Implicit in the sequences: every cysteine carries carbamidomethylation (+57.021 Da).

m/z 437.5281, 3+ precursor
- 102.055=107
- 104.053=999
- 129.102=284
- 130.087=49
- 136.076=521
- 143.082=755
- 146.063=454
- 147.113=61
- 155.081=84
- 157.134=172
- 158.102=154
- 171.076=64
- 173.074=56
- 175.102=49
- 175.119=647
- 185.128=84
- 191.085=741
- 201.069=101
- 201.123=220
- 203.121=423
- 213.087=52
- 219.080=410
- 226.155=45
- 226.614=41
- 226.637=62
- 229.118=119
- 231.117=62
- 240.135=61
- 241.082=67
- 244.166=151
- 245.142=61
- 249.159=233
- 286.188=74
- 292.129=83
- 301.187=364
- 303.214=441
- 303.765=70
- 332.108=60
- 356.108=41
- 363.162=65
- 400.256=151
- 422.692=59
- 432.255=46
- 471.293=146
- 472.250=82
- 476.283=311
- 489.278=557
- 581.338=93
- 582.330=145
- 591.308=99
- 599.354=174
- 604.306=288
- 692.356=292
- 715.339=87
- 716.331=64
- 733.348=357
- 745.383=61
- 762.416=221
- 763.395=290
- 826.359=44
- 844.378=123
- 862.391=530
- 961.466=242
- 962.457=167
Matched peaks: 175.119: y1, 303.214: y2, 432.255: y3, 489.278: y4, 245.142: y4++, 604.306: y5, 733.348: y6, 862.391: y7, 961.466: y8, 219.080: b2, 286.188: y2-NH3, 472.250: y4-NH3, 715.339: y6-H2O, 844.378: y7-H2O, 422.692: y7-H2O++, 201.069: b2-H2O, 332.108: b3-H2O, 191.085: a2, 201.123: int VE-CO, 203.121: int MV-CO, 229.118: int VE, 231.117: int MV, 102.055: imm. E, 104.053: imm. M
Possible sequences:
* MSMVEEDGEKR [secure]
Modifications: none; Explained intensity: 52%; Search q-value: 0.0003; From protein: Glycogen phosphorylase (Glyp, Q9XTL9); Protein positions: 429-439; Protein's organism: Drosophila melanogaster; Neutral mass: 1309.562 Da; Order not shown by the fragments: M1-S2

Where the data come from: Source species: Drosophila melanogaster. Experimental condition: extract: affinity pull-down. The peptides come from proteins digested with trypsin. Data were collected with HCD fragmentation on Q Exactive.